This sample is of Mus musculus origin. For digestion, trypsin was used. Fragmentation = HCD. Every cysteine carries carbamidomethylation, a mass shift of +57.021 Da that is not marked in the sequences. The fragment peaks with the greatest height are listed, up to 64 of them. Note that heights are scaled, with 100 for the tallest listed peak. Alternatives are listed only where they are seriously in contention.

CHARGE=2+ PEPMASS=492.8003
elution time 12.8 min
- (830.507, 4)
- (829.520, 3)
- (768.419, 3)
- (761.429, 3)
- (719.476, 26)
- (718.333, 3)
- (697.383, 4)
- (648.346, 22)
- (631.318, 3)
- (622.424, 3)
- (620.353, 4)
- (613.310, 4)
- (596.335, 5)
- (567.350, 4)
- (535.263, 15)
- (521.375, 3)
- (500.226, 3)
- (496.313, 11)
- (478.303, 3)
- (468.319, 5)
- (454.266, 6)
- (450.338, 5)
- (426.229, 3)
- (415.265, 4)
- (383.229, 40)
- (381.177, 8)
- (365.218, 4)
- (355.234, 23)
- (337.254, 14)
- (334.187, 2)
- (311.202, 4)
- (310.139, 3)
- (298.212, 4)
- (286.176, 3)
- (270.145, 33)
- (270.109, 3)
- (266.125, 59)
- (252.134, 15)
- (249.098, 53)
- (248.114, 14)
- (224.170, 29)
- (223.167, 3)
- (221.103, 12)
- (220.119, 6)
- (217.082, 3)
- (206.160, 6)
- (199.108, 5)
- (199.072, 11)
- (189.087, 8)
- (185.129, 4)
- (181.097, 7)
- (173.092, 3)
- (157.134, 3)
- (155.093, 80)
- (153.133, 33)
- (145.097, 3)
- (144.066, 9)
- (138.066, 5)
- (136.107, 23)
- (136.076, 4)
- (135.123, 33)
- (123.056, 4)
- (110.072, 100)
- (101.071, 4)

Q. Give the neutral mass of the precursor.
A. That works out to 983.586 Da: (m/z − 1.00728) × 2.

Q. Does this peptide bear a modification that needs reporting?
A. Yes. Reportable: a heavy SILAC label on K9.

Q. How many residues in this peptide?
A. It has 9 residues.

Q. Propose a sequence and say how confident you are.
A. HQPTAIIAK(+6.02) [99%]

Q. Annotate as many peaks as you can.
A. 101.071 = immonium Q | 110.072 = immonium H | 135.123 = y1-18 | 136.107 = y1-17 | 145.097 = internal TA-28 | 153.133 = y1 | 157.134 = internal AI-28 | 173.092 = internal TA | 181.097 = internal PT-18 | 185.129 = internal AI | 199.108 = internal PT | 206.160 = y2-18 | 224.170 = y2 | 248.114 = b2-18 | 249.098 = b2-17 | 252.134 = internal PTA-18 | 266.125 = b2 | 270.145 = internal PTA | 286.176 = internal TAI | 298.212 = internal AII | 337.254 = y3 | 383.229 = internal PTAI | 415.265 = y8-18(2+) | 450.338 = y4 | 496.313 = internal PTAII | 521.375 = y5 | 535.263 = b5 | 567.350 = internal PTAIIA | 620.353 = a6 | 622.424 = y6 | 631.318 = b6-17 | 648.346 = b6 | 719.476 = y7 | 761.429 = b7 | 829.520 = y8-18 | 830.507 = y8-17